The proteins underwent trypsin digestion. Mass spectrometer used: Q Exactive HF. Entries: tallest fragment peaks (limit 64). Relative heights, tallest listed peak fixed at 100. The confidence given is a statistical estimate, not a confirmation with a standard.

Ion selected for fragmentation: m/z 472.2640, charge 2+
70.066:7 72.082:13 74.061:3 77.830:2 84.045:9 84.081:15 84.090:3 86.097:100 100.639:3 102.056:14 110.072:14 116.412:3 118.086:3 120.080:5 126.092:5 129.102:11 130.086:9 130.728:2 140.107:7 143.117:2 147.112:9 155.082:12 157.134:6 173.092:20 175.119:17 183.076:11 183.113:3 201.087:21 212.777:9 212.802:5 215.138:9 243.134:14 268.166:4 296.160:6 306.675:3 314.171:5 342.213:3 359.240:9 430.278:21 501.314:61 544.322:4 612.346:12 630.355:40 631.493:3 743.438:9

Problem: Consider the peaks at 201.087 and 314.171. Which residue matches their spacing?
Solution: Delta = 113.084; match: leucine or isoleucine (L/I) (residue mass 113.084).

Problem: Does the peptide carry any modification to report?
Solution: Yes, the peptide is modified: propionylation on K7.

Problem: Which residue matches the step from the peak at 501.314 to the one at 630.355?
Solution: The separation is 129.041, consistent with glutamate (E) at residue mass 129.043.

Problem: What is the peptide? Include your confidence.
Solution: {"EALEAAK(prop)R": "probable, 90%"}

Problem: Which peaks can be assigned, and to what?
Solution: y1 = 175.119, y2 = 359.240, y3 = 430.278, y4 = 501.314, y5 = 630.355, y6 = 743.438, b2 = 201.087, b3 = 314.171, y2-NH3 = 342.213, y5-H2O = 612.346, y5-H2O^2 = 306.675, b2-H2O = 183.076, b3-H2O = 296.160, a1 = 102.056, a2 = 173.092, internal-LE-CO = 215.138, internal-LE = 243.134, imm E-H2O = 84.045, imm L/I = 86.097

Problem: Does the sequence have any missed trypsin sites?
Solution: The peptide contains none.

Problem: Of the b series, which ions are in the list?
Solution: b2 and b3.

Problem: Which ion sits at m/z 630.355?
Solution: That peak, m/z 630.355, is y5: the last 5 residues (EAAKR), charge 1+.

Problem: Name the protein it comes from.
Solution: Succinate--CoA ligase [GDP-forming] subunit beta, mitochondrial (Suclg2, Q9Z2I8), residues 68 to 75.